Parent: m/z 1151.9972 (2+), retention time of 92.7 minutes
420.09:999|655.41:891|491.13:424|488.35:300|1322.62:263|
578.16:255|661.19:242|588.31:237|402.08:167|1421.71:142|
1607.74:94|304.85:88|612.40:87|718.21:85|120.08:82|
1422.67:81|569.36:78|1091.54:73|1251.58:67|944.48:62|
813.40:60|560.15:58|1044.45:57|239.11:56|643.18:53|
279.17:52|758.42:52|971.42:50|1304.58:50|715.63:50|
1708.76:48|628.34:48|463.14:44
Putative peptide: C[+57.0215]EM[+15.9949]ASTGEVAC[+57.0215]FGEGIHTAFL
Assignment confidence: 90%
Close rivals: none in contention
Molecular formula: C97H147N25O34S3
Calculated mass: 2301.9704 Da
Share of listed intensity explained: 22%
Backbone bonds with an ion: 9 of 20
Protein's organism: Homo sapiens
Order not fixed by the main ion series: C1-T6, G7-E8, G13-E14, G15-I16, H17-A19, F20-L21
Marked peaks: 120.08 is Imm-F | 279.17 is y2 | 588.31 is y5 | 758.42 is y7 | 944.48 is y9 | 1091.54 is y10 | 1251.58 is y11 | 1304.58 is y12-18 | 1322.62 is y12 | 1421.71 is y13 | 1607.74 is y15

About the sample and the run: Organism: Homo sapiens. Recorded for this sample: material: liver tissue; method: LC-MS/MS, Q Exactive HF. The fragmentation method was HCD.